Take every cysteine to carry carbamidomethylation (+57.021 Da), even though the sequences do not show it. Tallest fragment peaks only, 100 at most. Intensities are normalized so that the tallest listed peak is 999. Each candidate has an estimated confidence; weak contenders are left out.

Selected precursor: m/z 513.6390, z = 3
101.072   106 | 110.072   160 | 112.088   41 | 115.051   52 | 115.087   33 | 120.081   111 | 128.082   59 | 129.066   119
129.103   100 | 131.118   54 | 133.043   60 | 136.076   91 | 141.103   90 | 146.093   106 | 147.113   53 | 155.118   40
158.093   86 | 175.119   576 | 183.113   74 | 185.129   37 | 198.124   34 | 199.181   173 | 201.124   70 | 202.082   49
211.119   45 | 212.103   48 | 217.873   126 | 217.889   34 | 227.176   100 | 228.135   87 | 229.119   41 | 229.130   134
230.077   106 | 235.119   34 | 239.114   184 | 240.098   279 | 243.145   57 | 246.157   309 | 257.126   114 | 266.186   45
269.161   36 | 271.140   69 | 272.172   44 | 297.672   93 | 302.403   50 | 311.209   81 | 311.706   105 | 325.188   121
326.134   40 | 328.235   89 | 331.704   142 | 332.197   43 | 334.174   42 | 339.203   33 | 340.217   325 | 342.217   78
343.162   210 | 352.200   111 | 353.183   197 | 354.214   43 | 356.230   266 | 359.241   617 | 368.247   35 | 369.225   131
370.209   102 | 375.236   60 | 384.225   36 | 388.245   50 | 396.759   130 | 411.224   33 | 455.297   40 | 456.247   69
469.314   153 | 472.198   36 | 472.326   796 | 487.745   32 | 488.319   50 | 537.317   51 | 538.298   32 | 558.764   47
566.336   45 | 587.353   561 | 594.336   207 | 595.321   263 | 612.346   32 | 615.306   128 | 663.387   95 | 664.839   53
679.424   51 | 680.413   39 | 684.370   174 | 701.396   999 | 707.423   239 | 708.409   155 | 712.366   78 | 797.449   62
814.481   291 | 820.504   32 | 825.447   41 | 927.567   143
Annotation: 101.07 is a1, 112.09 is imm(R-NH3), 158.09 is y1-NH3, 175.12 is y1, 185.13 is int LA, 199.18 is int II-CO, 201.12 is int DL-CO, 202.08 is int ND-CO, 227.18 is int II, 228.14 is int IN, 229.12 is int DL, 229.13 is a2, 230.08 is int ND, 239.11 is b2-H2O, 240.10 is b2-NH3, 246.16 is y2, 257.13 is b2, 297.67 is b4-H2O^2, 328.24 is int LK[+114.0429]-CO, 342.22 is a3, 343.16 is int IND, 352.20 is b3-H2O, 353.18 is b3-NH3, 354.21 is b5-H2O^2, 356.23 is int LK[+114.0429], 359.24 is y3, 370.21 is b3, 455.30 is y4-NH3, 456.25 is int IIND, 469.31 is int LK[+114.0429]I, 472.33 is y4, 587.35 is y5, 594.34 is b4-H2O, 595.32 is b4-NH3, 612.35 is b4, 684.37 is y6-NH3, 701.40 is y6, 707.42 is b5-H2O, 708.41 is b5-NH3, 797.45 is y7-NH3, 814.48 is y7, 820.50 is b6-H2O, 927.57 is y8
Ranked matches:
1) QQLK[+114.0429]IINDLLAR | near certain
Formula: C67H119N21O20
Theoretical neutral mass: 1537.8940 Da
Matched intensity: 68%
Cleavages seen: 10 of 11
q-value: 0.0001
Species: Homo sapiens
Precursor neutral mass: 1537.895 Da

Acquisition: The biological source of the sample is Homo sapiens. Sample details: strain: U2OS; material: cells; treatment: MG132 (proteasome inhibitor); dose: 10 µM; time: 4 h; medium: DMEM with 10% fetal bovine serum; extract: diGly (K-ε-GG) antibody enrichment; fraction: pool P1. Cleaved with trypsin. Acquired on Q Exactive with HCD.